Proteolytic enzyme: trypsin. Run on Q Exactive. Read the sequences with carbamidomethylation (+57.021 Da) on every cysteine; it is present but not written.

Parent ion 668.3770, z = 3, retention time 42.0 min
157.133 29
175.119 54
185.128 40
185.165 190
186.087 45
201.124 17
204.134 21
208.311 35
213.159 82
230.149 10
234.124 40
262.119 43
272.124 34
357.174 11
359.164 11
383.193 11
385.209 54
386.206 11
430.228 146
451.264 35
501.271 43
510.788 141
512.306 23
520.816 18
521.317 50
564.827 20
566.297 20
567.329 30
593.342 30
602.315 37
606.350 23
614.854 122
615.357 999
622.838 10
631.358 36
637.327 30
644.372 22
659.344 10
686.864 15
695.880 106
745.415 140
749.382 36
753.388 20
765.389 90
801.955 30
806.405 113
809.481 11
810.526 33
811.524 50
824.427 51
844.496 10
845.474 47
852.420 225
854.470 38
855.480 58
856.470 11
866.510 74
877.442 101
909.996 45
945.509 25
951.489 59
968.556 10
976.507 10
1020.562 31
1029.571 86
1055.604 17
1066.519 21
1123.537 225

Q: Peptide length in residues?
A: It has 20 residues.

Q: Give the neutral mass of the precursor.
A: 2002.109 Da, calculated as (m/z − 1.00728) × 3.

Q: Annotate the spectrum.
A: y(1) at 175.119, y(11) at 1020.562, y(11)²⁺ at 510.788, y(12)²⁺ at 567.329, y(13)²⁺ at 631.358, y(14)²⁺ at 695.880, y(15)²⁺ at 745.415, y(16)²⁺ at 801.955, y(17)²⁺ at 845.474, y(18)²⁺ at 909.996, y(19)²⁺ at 945.509, b(2) at 185.128, b(4)-H2O at 383.193, a(2) at 157.133

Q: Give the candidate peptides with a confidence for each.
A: LAESLVEQLPPVGAGGGRPR
Match confidence: high
Close rivals: n/a
Probable co-eluting peptide: ANVTKPVVGYVAGFTAPEGK/3 at m/z 669.03, with b(2) at 186.087, y(2) at 204.134, b(4) at 386.206, y(4) at 430.228, y(6) at 602.315, y(7) at 749.382, y(8) at 806.405, b(8) at 809.481, b(9) at 866.510, y(9) at 877.442, y(10) at 976.507, b(10) at 1029.571